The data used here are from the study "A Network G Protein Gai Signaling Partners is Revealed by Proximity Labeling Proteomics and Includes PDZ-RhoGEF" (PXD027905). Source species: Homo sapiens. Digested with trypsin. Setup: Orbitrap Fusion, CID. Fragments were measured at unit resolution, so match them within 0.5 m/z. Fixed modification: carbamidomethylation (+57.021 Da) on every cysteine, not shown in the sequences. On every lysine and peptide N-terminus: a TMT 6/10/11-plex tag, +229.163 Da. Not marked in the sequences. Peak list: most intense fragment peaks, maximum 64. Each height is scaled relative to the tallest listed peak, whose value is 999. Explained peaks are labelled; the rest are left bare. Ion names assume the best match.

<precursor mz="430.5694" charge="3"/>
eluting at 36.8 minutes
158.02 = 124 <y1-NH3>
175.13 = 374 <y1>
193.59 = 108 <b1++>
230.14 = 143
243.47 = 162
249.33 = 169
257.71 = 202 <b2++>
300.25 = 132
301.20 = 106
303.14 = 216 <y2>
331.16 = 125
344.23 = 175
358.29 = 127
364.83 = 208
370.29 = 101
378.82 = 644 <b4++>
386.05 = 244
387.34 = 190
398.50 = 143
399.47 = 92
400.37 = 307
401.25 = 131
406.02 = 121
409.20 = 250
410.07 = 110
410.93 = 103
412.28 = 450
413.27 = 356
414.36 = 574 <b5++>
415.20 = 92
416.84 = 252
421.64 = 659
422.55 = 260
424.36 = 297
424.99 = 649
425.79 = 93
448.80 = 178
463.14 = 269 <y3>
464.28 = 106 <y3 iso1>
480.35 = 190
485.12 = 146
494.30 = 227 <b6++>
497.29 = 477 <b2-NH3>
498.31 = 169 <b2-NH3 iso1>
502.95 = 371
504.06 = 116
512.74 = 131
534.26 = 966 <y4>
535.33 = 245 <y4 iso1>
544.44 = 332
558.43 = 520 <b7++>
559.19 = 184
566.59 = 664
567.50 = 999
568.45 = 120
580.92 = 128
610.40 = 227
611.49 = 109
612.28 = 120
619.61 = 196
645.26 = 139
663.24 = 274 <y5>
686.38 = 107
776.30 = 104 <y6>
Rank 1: RQLEACQR - 0.99
Mass error: -0.7 ppm; Matched intensity: 34%; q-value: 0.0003; From protein: 2'-5'-oligoadenylate synthase 1 (OAS1, P00973); Observed mass: 1288.686 Da